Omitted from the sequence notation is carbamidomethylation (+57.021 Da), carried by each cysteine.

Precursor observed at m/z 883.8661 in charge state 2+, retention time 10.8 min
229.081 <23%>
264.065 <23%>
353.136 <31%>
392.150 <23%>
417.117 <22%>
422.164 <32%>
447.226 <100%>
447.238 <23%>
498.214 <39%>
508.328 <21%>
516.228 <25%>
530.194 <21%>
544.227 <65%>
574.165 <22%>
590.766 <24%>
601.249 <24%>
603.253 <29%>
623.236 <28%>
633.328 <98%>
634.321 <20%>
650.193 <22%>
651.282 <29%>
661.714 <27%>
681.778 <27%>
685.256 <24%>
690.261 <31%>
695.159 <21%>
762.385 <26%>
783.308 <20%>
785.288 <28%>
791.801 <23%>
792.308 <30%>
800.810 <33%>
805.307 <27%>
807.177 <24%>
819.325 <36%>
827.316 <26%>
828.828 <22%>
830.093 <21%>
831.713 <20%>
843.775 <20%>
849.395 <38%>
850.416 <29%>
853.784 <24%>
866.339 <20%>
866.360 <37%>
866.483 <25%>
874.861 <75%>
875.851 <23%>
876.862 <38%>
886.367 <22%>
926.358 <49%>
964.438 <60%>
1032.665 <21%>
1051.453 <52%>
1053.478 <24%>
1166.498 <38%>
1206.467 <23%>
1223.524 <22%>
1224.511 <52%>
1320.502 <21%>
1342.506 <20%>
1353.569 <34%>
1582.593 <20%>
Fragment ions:
447.226: y4
516.228: a5
544.227: b5
601.249: b6
603.253: y12-H2O(2+)
633.328: y6
762.385: y7
783.308: y15-NH3(2+)
785.288: b8-H2O
791.801: y15(2+)
792.308: y15(2+)+i
827.316: y16(2+)
849.395: y8
874.861: p-H2O(2+)
964.438: y9
1051.453: y10
1166.498: y11
1206.467: y12-NH3
1223.524: y12
1320.502: b13
1582.593: y15
Putative IDs:
* LADDEGDSDSESVGQSR, probability 0.99
Modifications: none; Monoisotopic mass: 1765.7238 Da; Precursor error: -3.5 ppm; Share of listed intensity explained: 42%; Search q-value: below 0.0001; Protein: Tyrosine-protein kinase BAZ1B (Baz1b, Q9Z277); Protein positions: 1457-1473; Residues the ladder does not order: D3-E5, S12-V13, G14-R17

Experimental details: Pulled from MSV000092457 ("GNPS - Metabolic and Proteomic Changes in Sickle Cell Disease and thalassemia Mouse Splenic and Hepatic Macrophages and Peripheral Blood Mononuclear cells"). Source species: Mus musculus. Experimental condition: material: spleen macrophages; health: beta-thalassemia; genotype: Hbbth3/+ (heterozygous beta1/beta2 globin deletion). Protein cleavage by trypsin. MS/MS acquired on timsTOF Pro 2.